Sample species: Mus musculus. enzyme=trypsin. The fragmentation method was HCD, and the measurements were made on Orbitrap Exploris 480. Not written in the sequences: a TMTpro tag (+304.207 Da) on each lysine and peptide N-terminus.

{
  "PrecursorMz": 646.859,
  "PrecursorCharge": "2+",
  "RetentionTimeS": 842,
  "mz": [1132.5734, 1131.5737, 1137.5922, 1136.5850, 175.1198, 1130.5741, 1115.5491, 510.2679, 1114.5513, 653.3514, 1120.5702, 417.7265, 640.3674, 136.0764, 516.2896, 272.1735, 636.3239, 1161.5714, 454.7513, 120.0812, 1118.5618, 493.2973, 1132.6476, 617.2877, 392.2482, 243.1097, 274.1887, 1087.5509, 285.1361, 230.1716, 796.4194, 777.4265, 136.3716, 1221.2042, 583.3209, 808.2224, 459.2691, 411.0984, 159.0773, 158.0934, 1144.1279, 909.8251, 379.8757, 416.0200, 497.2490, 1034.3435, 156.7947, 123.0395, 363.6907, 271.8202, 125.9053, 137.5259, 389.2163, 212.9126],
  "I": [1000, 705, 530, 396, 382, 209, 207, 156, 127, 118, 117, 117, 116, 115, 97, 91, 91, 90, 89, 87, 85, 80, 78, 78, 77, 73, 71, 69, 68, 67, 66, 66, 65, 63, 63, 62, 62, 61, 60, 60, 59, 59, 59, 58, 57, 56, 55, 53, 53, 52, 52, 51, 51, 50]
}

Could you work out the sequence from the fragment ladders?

The precursor ion at m/z 646.859 carries charge 2+, so its neutral mass is 1291.703 Da.

y ions: C-terminus first, starting mass water plus a proton (19.018):
y1 175.1198: +156.1020 = R
y2 274.1887: +99.0689 = V
y4 459.2691: +185.0804 = a gap consistent with A + N, or G + Q
y5 516.2896: +57.0205 = G
y6 653.3514: +137.0618 = H
Step from the final y ion to the whole peptide (MH+): 639.36 = an unread stretch

The b series is read from the N-terminus and starts from a proton (1.007):
b1 392.2482: +391.2409 = S with the terminal +304.21
b2 493.2973: +101.0491 = T
b3 640.3674: +147.0701 = F
b4 777.4265: +137.0591 = H

So far the sequence reads STFHG[gap 185.0804]VR, with masses in place of the unread parts.

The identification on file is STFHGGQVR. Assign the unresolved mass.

185.0804 = GQ (calculated 185.080)
Total: 1291.696 Da calculated, 1291.703 Da from the precursor.

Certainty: 99%
Identified fragments:
175.12	y1
274.19	y2
459.27	y4
516.29	y5
653.35	y6
392.25	b1
493.30	b2
640.37	b3
777.43	b4
389.22	b4^2
417.73	b5^2
510.27	b7^2
158.09	y1-NH3
636.32	y6-NH3
243.11	internal GGQ
120.08	Imm-F